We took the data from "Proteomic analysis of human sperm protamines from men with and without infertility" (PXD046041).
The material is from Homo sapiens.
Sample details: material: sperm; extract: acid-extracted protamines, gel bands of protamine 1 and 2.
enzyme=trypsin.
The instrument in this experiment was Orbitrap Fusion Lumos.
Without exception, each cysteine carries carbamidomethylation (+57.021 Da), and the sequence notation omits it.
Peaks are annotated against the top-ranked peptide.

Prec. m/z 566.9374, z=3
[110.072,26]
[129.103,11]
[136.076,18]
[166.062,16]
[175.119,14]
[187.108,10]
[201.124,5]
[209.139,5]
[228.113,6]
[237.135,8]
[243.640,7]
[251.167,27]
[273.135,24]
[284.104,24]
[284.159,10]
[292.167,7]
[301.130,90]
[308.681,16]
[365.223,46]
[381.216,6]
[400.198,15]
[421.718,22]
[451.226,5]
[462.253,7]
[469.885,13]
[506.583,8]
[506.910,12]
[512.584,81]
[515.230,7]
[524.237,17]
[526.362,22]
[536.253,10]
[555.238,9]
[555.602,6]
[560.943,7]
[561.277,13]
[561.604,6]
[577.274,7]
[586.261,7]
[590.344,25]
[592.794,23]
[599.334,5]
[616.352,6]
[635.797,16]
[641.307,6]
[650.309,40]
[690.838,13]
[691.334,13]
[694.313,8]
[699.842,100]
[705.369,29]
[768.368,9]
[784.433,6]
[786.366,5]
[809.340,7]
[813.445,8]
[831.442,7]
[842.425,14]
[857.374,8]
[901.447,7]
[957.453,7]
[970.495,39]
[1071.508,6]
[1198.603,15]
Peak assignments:
m/z 590.344: y4
m/z 705.369: y5 +D
m/z 842.425: y6 +H
m/z 421.718: y6 2+
m/z 957.453: y7 +D
m/z 1071.508: y8 +N
m/z 536.253: y8 2+
m/z 592.794: y9 2+ +I
m/z 650.309: y10 2+ +D
m/z 699.842: y11 2+ +V
m/z 768.368: y12 2+ +H
m/z 512.584: y12 3+
m/z 301.130: b2 +YH
m/z 400.198: b3 +V
m/z 515.230: b4 +D
m/z 857.374: b7 +IND
m/z 555.238: b9 2+ +HD
m/z 129.103: y1-H2O
m/z 641.307: y10-H2O 2+
m/z 690.838: y11-H2O 2+
m/z 691.334: y11-NH3 2+
m/z 273.135: a2
m/z 560.943: parent-H2O 3+
m/z 209.139: HV-CO internal
m/z 237.135: HV internal
m/z 110.072: imm. H
m/z 136.076: imm. Y
m/z 561.277: parent-H2O 3+ M+1
Rank 1: YHVDINDHDWTRK 0.99
Mods: none; Monoisotopic mass: 1697.7910 Da; Mass error: -0.4 ppm; Explained intensity: 60%; Organism: Homo sapiens; Order taken from the database: W10-K13